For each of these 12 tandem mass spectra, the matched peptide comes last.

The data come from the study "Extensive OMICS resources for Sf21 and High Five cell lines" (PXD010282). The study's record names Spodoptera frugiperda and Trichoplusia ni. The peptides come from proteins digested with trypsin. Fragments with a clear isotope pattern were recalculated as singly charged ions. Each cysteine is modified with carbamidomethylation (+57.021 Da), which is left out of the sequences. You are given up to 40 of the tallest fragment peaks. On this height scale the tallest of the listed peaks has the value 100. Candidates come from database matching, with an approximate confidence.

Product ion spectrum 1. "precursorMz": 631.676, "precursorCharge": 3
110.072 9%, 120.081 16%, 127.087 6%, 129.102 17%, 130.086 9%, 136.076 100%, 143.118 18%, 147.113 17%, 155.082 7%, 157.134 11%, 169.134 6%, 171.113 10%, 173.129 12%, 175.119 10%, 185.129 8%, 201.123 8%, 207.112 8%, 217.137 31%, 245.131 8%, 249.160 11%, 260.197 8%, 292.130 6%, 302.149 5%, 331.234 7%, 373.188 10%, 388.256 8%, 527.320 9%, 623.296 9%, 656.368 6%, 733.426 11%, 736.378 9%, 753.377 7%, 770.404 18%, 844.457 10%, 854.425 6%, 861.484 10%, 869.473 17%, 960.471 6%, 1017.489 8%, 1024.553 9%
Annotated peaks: 147.113 (y1 +K); 260.197 (y2 +L); 331.234 (y3 +A); 388.256 (y4 +G); 733.426 (y7 +TPF); 861.484 (y8 +Q); 1024.553 (y9 +Y); 527.320 (b5); 656.368 (b6 +E); 770.404 (b7 +N); 869.473 (b8 +V); 129.102 (y1-18); 130.086 (y1-17); 844.457 (y8-17); 157.134 (internal-AL-28); 185.129 (internal-AL); 292.130 (internal-YQ); 302.149 (internal-PFG); 373.188 (internal-PFGA); 120.081 (Imm-F); 136.076 (Imm-Y)
Rank 1: KGEIVENVYQTPFGALK (almost certain, 99%)
Calculated monoisotopic mass: 1892.0044 Da | Bond coverage: 10 of 16

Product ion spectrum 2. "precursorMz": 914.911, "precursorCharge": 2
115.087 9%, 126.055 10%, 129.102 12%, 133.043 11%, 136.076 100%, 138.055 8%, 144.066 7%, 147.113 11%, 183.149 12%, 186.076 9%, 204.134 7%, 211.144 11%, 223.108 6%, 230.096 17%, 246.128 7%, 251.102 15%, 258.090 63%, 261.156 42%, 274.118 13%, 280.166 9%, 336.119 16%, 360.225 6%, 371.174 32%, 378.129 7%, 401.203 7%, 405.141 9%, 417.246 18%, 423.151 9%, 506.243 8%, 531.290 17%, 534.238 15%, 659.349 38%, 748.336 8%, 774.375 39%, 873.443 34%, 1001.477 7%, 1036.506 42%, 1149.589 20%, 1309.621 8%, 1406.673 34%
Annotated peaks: 147.113 (y1 +K); 204.134 (y2 +G); 261.156 (y3 +G); 360.225 (y4 +V); 417.246 (y5 +G); 531.290 (y6 +N); 659.349 (y8 +GA); 774.375 (y9 +D); 873.443 (y10 +V); 1036.506 (y11 +Y); 1149.589 (y12 +L); 1309.621 (y13 +C); 1406.673 (y14 +P); 336.119 (b3 +GDY); 423.151 (b4 +S); 129.102 (y1-18); 405.141 (b4-18); 223.108 (internal-YS-28); 230.096 (internal-PC-28); 251.102 (internal-YS); 258.090 (internal-PC); 371.174 (internal-PCL); 534.238 (internal-PCLY); 748.336 (internal-PCLYVD); 133.043 (Imm-C(cam)); 136.076 (Imm-Y)
Rank 1: GDYSPCLYVDGANGVGGK (almost certain, 99%)
Calculated monoisotopic mass: 1827.8098 Da | Bond coverage: 14 of 17

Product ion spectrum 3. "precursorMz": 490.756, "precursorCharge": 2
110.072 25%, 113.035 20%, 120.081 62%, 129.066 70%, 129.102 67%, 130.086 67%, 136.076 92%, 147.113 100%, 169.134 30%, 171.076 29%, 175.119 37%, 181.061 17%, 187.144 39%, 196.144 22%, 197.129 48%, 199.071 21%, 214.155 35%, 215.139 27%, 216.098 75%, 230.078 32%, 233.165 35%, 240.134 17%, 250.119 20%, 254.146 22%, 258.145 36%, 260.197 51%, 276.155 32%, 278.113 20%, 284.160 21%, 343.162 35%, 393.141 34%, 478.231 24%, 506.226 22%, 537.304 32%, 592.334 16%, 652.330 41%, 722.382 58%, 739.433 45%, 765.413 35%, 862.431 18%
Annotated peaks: 147.113 (y1 +K); 260.197 (y2 +I); 537.304 (y4 +NY); 652.330 (y5 +D); 765.413 (y6 +L); 216.098 (b2 +TN); 129.102 (y1-18); 130.086 (y1-17); 862.431 (y7-17); 199.071 (b2-17); 343.162 (internal-NLD); 393.141 (internal-DNY); 506.226 (internal-LDNY); 136.076 (Imm-Y)
Rank 1: TNLDNYIK (almost certain, 99%)
Calculated monoisotopic mass: 979.4975 Da | Bond coverage: 5 of 7

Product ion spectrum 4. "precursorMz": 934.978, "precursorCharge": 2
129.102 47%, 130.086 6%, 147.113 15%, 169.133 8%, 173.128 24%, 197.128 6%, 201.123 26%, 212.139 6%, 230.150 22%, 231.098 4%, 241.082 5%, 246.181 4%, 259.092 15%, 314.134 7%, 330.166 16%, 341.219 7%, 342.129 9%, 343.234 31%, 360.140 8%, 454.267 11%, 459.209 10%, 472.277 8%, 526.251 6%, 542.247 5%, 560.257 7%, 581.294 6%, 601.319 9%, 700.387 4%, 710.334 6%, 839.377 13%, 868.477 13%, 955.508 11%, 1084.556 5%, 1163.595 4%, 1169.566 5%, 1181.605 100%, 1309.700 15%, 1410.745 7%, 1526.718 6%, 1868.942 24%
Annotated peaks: 147.113 (y1 +K); 246.181 (y2 +V); 343.234 (y3 +P); 472.277 (y4 +E); 601.319 (y5 +E); 700.387 (y6 +V); 868.477 (y8 +PA); 955.508 (y9 +S); 1084.556 (y10 +E); 1181.605 (y11 +P); 1309.700 (y12 +K); 1410.745 (y13 +T); 201.123 (b2 +SL); 330.166 (b3 +E); 459.209 (b4 +E); 560.257 (b5 +T); 1169.566 (b11); 1526.718 (b14 +VEE); 129.102 (y1-18); 130.086 (y1-17); 454.267 (y4-18); 1163.595 (y11-18); 542.247 (b5-18); 173.128 (a2); 1868.942 (parent); 169.133 (internal-PV-28); 197.128 (internal-PV); 212.139 (internal-TK-18); 230.150 (internal-TK); 231.098 (internal-ET); 241.082 (internal-EE-18); 259.092 (internal-EE); 314.134 (internal-PES); 342.129 (internal-EET-18); 360.140 (internal-EET); 526.251 (internal-PAVEE); 581.294 (internal-PESPAV)
Rank 1: SLEETKPESPAVEEPVK (almost certain, 99%)
Calculated monoisotopic mass: 1867.9415 Da | Bond coverage: 14 of 16

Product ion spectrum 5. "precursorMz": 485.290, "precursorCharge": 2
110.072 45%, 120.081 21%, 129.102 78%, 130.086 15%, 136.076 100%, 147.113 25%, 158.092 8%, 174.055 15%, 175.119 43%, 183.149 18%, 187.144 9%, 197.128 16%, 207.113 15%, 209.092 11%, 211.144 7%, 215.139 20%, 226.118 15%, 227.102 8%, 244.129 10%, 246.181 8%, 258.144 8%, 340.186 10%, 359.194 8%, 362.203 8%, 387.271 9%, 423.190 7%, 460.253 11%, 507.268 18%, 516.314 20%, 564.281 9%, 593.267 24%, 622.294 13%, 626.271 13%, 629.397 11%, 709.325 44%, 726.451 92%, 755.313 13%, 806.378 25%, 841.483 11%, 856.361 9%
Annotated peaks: 175.119 (y1 +R); 387.271 (y3 +IV); 516.314 (y4 +E); 629.397 (y5 +I); 726.451 (y6 +P); 841.483 (y7 +D); 244.129 (b2 +KD); 158.092 (y1-17); 226.118 (b2-18); 227.102 (b2-17); 340.186 (b6-17^2+)
Rank 1: KDPIEIVR (almost certain, 99%)
Calculated monoisotopic mass: 968.5655 Da | Bond coverage: 6 of 7

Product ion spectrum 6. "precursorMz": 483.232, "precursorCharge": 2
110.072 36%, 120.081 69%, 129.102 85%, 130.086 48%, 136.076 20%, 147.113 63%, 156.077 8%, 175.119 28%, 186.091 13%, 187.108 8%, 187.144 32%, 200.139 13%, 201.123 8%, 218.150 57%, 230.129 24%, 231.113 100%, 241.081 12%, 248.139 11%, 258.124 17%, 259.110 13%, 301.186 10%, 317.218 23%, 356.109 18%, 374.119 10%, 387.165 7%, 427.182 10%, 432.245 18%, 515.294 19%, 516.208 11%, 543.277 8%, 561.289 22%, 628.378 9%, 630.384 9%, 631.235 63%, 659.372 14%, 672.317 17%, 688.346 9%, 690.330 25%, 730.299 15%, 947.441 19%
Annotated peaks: 147.113 (y1 +K); 218.150 (y2 +A); 317.218 (y3 +V); 432.245 (y4 +D); 561.289 (y5 +E); 690.330 (y6 +E); 129.102 (y1-18); 130.086 (y1-17); 200.139 (y2-18); 201.123 (y2-17); 543.277 (y5-18); 672.317 (y6-18); 258.124 (b2-18); 259.110 (b2-17); 387.165 (b3-18); 516.208 (b4-18); 631.235 (b5-18); 730.299 (b6-18); 248.139 (a2); 356.109 (internal-EED-18); 374.119 (internal-EED); 120.081 (Imm-F)
Rank 1: QFEEDVAK (almost certain, 99%)
Calculated monoisotopic mass: 964.4502 Da | Bond coverage: 6 of 7

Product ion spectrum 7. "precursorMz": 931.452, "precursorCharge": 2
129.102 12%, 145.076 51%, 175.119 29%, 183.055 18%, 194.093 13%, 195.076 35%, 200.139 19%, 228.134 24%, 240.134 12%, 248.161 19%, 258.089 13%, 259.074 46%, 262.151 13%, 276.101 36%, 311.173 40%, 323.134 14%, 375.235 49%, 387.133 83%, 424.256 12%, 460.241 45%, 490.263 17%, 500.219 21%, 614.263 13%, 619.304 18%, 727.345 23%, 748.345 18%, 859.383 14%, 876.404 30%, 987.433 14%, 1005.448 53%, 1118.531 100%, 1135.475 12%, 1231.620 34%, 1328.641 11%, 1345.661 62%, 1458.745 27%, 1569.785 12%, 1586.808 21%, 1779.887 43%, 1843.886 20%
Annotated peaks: 175.119 (y1 +R); 262.151 (y2 +S); 375.235 (y3 +L); 490.263 (y4 +D); 619.304 (y5 +E); 748.345 (y6 +E); 876.404 (y7 +Q); 1005.448 (y8 +E); 1118.531 (y9 +L); 1231.620 (y10 +I); 1345.661 (y11 +N); 1458.745 (y12 +L); 1586.808 (y13 +Q); 276.101 (b2 +QM(+15.99)); 859.383 (y7-17); 987.433 (y8-18); 1328.641 (y11-17); 1569.785 (y13-17); 258.089 (b2-18); 259.074 (b2-17); 387.133 (b3-17); 500.219 (b4-17); 614.263 (b5-17); 727.345 (b6-17); 200.139 (internal-LN-28); 228.134 (internal-LN)
Rank 1: QM(+15.99)QLNILEQEEDLSR (almost certain, 99%)
Calculated monoisotopic mass: 1860.8887 Da | Bond coverage: 13 of 14

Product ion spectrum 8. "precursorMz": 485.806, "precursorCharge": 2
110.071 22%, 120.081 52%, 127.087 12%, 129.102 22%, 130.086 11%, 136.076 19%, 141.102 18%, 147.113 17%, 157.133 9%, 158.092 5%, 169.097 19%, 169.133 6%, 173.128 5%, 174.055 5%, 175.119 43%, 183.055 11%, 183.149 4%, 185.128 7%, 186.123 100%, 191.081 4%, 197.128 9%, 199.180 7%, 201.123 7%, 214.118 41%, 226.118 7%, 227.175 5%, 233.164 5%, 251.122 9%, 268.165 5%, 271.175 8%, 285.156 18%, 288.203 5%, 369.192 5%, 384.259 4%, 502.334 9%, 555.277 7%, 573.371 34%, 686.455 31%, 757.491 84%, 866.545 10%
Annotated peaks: 175.119 (y1 +R); 288.203 (y2 +L); 502.334 (y4 +TL); 573.371 (y5 +A); 686.455 (y6 +I); 757.491 (y7 +A); 214.118 (b2 +NV); 285.156 (b3 +A); 158.092 (y1-17); 271.175 (y2-17); 384.259 (y3-17); 186.123 (a2); 157.133 (internal-AI-28); 185.128 (internal-AI); 199.180 (internal-LL-28); 227.175 (internal-LL)
Rank 1: NVAIATLLR (almost certain, 99%)
Calculated monoisotopic mass: 969.5971 Da | Bond coverage: 6 of 8

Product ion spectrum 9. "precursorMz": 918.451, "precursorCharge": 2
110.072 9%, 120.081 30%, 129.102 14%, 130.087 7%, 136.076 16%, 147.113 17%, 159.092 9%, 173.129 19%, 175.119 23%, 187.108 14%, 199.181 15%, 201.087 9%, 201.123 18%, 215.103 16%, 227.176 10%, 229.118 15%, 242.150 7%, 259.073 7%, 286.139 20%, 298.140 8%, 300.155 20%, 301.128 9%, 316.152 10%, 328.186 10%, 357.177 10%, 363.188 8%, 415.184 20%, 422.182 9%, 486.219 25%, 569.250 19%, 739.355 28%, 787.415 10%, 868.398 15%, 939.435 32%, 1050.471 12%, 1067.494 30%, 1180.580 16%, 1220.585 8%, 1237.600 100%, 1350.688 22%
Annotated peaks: 175.119 (y1 +R); 422.182 (y3 +SC); 569.250 (y4 +F); 739.355 (y6 +GI); 868.398 (y7 +E); 939.435 (y8 +A); 1067.494 (y9 +Q); 1180.580 (y10 +L); 1237.600 (y11 +G); 1350.688 (y12 +I); 286.139 (b3 +ADV); 415.184 (b4 +E); 486.219 (b5 +A); 1050.471 (y9-17); 187.108 (internal-DV-28); 201.087 (internal-EA); 201.123 (internal-VE-28); 215.103 (internal-DV); 229.118 (internal-VE); 242.150 (internal-LQ); 300.155 (internal-VEA); 120.081 (Imm-F)
Rank 1: ADVEAIGLQAEGIFSCR (almost certain, 99%)
Calculated monoisotopic mass: 1834.8883 Da | Bond coverage: 12 of 16

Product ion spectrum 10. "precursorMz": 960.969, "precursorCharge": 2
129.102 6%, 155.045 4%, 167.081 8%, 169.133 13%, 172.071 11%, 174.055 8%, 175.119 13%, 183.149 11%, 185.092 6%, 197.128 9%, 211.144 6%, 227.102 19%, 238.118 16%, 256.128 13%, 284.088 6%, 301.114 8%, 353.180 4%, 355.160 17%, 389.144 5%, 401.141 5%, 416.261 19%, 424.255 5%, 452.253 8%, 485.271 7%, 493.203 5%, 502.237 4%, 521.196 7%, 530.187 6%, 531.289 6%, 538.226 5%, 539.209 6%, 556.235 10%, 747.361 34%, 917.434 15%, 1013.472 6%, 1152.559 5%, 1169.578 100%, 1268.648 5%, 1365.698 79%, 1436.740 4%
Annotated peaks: 175.119 (y1 +R); 416.261 (y3 +LQ); 531.289 (y4 +D); 747.361 (y6 +SE); 1169.578 (y10); 1268.648 (y11 +V); 1365.698 (y12 +P); 1436.740 (y13 +A); 172.071 (b2 +GN); 301.114 (b3 +E); 556.235 (b6 +PSA); 1152.559 (y10-17); 155.045 (b2-17); 284.088 (b3-17); 538.226 (b6-18); 539.209 (b6-17); 167.081 (internal-PS-18); 169.133 (internal-PV-28); 183.149 (internal-PI-28); 185.092 (internal-PS); 197.128 (internal-PV); 211.144 (internal-PI); 227.102 (internal-EP); 238.118 (internal-PSA-18); 256.128 (internal-PSA); 353.180 (internal-PSAP); 452.253 (internal-PSAPV)
Rank 1: GNEPSAPVPIPDSEDLQR (almost certain, 99%)
Calculated monoisotopic mass: 1919.9225 Da | Bond coverage: 10 of 17

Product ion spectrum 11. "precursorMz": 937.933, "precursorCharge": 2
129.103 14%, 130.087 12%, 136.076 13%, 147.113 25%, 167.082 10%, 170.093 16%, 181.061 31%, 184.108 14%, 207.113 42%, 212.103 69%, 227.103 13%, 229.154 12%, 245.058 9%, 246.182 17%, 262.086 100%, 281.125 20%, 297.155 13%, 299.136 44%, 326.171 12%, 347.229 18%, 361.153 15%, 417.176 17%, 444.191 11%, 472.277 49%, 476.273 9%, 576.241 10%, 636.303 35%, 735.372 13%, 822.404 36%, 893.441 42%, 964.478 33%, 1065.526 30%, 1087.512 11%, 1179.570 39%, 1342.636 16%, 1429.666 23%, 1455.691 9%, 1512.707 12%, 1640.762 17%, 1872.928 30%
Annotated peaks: 147.113 (y1 +K); 347.229 (y3 +SI); 476.273 (y4 +E); 636.303 (y5 +C); 735.372 (y6 +V); 822.404 (y7 +S); 893.441 (y8 +A); 964.478 (y9 +A); 1065.526 (y10 +T); 1179.570 (y11 +N); 1342.636 (y12 +Y); 1429.666 (y13 +S); 1640.762 (y15 +PN); 129.103 (y1-18); 130.087 (y1-17); 207.113 (a2); 184.108 (internal-PN-28); 212.103 (internal-PN); 281.125 (internal-PNS-18); 299.136 (internal-PNS); 576.241 (internal-PNSYN); 136.076 (Imm-Y)
Rank 1: SFPNSYNTAASVCESIK (almost certain, 99%)
Calculated monoisotopic mass: 1873.8516 Da | Bond coverage: 13 of 16 | Protein: mRNA-capping enzyme (LOC118281851, A0A2H1VYM1)

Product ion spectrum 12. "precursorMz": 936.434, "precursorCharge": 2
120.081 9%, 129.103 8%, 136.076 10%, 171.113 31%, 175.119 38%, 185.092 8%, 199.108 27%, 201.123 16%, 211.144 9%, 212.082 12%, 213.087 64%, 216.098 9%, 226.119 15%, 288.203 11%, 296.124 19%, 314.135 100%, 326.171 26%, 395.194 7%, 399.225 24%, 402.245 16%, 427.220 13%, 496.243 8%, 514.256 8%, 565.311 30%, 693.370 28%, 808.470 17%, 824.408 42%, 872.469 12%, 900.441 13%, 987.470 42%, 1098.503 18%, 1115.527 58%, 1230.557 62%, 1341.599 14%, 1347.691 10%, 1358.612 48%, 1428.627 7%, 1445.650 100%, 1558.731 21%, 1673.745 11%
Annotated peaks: 175.119 (y1 +R); 288.203 (y2 +I); 402.245 (y3 +N); 565.311 (y4 +Y); 693.370 (y5 +Q); 824.408 (y6 +M); 987.470 (y7 +Y); 1115.527 (y8 +Q); 1230.557 (y9 +D); 1358.612 (y10 +Q); 1445.650 (y11 +S); 1558.731 (y12 +L); 1673.745 (y13 +D); 199.108 (b2 +TP); 314.135 (b3 +D); 427.220 (b4 +L); 514.256 (b5 +S); 1098.503 (y8-17); 1341.599 (y10-17); 1428.627 (y11-17); 296.124 (b3-18); 496.243 (b5-18); 171.113 (a2); 399.225 (a4); 185.092 (internal-PD-28); 201.123 (internal-LS); 213.087 (internal-PD); 216.098 (internal-SQ); 326.171 (internal-PDL); 136.076 (Imm-Y)
Rank 1: TPDLSQDQYMQYNIR (almost certain, 99%)
Calculated monoisotopic mass: 1870.8520 Da | Bond coverage: 13 of 14